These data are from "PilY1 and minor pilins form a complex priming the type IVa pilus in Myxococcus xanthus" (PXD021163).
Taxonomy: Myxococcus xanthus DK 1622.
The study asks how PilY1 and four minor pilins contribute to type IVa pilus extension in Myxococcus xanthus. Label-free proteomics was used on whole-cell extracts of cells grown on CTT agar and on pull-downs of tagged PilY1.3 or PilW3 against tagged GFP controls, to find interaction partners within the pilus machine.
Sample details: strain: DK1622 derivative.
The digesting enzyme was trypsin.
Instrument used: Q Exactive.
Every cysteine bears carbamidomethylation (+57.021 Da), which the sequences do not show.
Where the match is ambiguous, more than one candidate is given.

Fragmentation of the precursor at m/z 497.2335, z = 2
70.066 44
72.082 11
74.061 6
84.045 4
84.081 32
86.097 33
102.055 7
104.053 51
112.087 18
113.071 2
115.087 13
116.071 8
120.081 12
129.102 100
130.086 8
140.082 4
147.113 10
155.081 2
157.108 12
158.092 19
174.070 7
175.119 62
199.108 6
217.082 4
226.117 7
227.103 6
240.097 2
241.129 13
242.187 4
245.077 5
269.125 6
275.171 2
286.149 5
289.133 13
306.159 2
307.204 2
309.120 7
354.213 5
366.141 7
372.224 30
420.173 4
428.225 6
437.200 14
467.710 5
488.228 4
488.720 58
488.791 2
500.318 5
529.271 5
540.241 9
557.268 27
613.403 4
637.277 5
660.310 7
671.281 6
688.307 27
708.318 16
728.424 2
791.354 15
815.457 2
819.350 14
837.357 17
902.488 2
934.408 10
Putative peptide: REAAEMMR
Confidence: very high
Also possible: none
PTMs: none
Calculated monoisotopic mass: 992.4532 Da
Cleavages seen: 7 of 7
Species: Myxococcus xanthus
Neutral mass: 992.452 Da
Order not fixed by the main ion series: none
Ion assignments:
175.12: y1 +R
306.16: y2 +M
437.20: y3 +M
637.28: y5 +AE
708.32: y6 +A
837.36: y7 +E
286.15: b2 +RE
428.23: b4 +AA
557.27: b5 +E
688.31: b6 +M
819.35: b7 +M
157.11: y1-H2O
158.09: y1-NH3
289.13: y2-NH3
420.17: y3-NH3
269.13: b2-NH3
540.24: b5-NH3
671.28: b6-NH3
529.27: a5
660.31: a6
791.35: a7
488.23: precursor-H2O++
488.72: precursor-NH3++
84.05: immonium E-H2O
102.06: immonium E
104.05: immonium M
112.09: immonium R-NH3